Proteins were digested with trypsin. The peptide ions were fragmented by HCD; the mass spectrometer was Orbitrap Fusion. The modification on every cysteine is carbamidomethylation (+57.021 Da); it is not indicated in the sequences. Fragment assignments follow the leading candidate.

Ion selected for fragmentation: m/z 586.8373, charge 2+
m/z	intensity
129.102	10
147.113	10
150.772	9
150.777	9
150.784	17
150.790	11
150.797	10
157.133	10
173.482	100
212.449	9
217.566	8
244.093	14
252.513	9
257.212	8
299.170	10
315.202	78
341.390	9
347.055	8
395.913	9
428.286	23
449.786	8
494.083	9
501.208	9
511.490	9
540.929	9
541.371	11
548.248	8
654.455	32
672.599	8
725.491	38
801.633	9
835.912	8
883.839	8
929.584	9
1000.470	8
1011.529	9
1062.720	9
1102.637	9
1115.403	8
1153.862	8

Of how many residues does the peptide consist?
12 residues long.

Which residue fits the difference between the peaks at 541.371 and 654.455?
Subtraction gives 113.084, which matches the residue mass of leucine or isoleucine (L/I) (113.084).

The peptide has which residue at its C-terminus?
The residue is lysine (K).

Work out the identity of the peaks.
147.113: y1+, 315.202: y3+, 428.286: y4+, 541.371: y5+, 654.455: y6+, 725.491: y7+, 929.584: y9+, 244.093: b3+, 129.102: y1-H2O+, 501.208: b6-H2O+

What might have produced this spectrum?
AGDGFALLLPAK
ID confidence: 0.99
Also possible: none in contention

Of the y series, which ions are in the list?
y1, y3, y4, y5, y6, y7 and y9.

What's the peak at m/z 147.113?
The ion at m/z 147.113 is y1+, corresponding to the last residue (K), charge 1+.

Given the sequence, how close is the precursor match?
Since the calculated m/z is 586.8373, the error works out to -0.1 ppm.

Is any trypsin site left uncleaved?
The peptide contains none.